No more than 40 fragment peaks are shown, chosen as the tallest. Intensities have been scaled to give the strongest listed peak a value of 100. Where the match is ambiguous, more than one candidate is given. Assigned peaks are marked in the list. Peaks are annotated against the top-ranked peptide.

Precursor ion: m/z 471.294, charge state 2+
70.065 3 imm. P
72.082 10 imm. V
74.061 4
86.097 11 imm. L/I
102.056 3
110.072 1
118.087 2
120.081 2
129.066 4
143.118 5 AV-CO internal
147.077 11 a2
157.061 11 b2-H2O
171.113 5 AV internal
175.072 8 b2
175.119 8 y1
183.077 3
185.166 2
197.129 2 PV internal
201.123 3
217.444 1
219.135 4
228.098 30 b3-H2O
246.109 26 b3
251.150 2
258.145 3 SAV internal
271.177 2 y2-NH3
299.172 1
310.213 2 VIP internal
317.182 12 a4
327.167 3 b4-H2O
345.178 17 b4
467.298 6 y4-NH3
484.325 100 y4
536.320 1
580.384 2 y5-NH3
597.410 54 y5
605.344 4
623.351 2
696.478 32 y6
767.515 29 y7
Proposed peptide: SSAVIPVLR
Confidence: very strong, 99%
Modified residues: none
Chemical formula: C42H76N12O12
Calculated monoisotopic mass: 940.5706 Da
Explained intensity: 91%
Bonds covered: 5 of 8
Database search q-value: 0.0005
Protein match: Nucleolar pre-ribosomal-associated protein 1 (URB1, O60287)
Residues: 1291-1299
Precursor neutral mass: 940.573 Da
Residues whose order the peaks leave open: P6-L8

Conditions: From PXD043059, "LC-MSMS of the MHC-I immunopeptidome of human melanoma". Sample species: Homo sapiens. These peptides were analyzed without prior protease digestion. The spectra were recorded on orbitrap.